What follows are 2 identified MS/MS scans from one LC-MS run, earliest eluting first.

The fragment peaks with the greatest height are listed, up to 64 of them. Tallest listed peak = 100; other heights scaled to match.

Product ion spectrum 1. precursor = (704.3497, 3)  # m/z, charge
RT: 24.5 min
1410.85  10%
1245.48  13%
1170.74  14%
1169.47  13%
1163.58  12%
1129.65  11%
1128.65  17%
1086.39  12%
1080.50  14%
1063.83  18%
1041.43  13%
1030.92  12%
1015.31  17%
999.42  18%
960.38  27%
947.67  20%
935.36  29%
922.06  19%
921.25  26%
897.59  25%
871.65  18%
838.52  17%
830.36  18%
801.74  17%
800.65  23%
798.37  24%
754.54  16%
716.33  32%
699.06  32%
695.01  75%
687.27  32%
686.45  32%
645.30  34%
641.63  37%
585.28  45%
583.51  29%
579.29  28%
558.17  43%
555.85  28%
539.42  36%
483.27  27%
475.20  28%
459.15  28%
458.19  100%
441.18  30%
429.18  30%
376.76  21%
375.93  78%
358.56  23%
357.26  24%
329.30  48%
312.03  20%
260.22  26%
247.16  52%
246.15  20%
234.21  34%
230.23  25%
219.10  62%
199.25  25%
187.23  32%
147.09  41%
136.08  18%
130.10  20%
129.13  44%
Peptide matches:
1. ERVEAVNNAEGIIHDTESK (90%)
Molecular formula: C87H143N27O34
Monoisotopic mass: 2110.0291 Da
Protein: Stress-70 protein, mitochondrial (hspa9.S, Q7ZX34)
Matched peaks: y1-H2O (129.13), y1 (147.09), y2 (234.21), a3 (357.26), b9-H2O^2 (483.27), y10-H2O^2 (555.85), y5 (579.29), b5 or b11^2 (585.28), b12^2 (641.63), y6 (716.33), b7 (798.37), y9 (999.42), y10 (1128.65), y10 M+1 (1129.65), b11 (1169.47)

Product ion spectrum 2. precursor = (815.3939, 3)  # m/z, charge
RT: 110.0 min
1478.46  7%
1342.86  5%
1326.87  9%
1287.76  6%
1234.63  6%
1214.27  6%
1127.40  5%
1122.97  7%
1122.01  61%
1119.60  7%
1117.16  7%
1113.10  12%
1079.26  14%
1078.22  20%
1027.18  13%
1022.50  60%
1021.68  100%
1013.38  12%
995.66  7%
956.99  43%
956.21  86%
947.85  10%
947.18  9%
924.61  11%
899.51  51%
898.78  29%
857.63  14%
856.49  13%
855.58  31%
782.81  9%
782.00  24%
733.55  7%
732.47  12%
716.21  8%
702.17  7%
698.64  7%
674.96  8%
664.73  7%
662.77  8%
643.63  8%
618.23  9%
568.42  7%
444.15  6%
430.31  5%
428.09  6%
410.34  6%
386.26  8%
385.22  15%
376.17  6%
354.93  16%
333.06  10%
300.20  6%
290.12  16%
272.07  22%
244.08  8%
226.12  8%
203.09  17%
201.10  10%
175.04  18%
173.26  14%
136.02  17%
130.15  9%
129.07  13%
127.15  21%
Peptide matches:
1. AMSIMNSFVNDVFERIAGEASR (99%)
Molecular formula: C104H166N30O34S2
Monoisotopic mass: 2443.1624 Da
Matched peaks: y1 (175.04), b2 (203.09), y2-H2O (244.08), b3-H2O (272.07), b3 (290.12), y3 (333.06), b4-H2O (385.22), y8^2 (430.31), y4-H2O (444.15), y10^2 (568.42), y11^2 (618.23), y13^2 (732.47), y14^2 (782.00), y15^2 (855.58), y16^2 (898.78), y17-H2O^2 (947.18), y17^2 (956.21), y18^2 (1021.68), y19^2 (1078.22), y20^2 (1122.01), y11 (1234.63)

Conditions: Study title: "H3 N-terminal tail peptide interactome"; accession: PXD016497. Derived from Xenopus laevis. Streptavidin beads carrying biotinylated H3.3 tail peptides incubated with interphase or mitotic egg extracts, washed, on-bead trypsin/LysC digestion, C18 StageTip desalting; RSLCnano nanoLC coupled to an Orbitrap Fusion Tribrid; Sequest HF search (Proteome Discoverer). Sample conditions: material: egg extract; extract: biotinylated H3.3 N-terminal tail peptide pull-down, streptavidin beads. Proteins were digested with trypsin. Fragment ions were generated by HCD. Fragment tolerance: 0.5 m/z.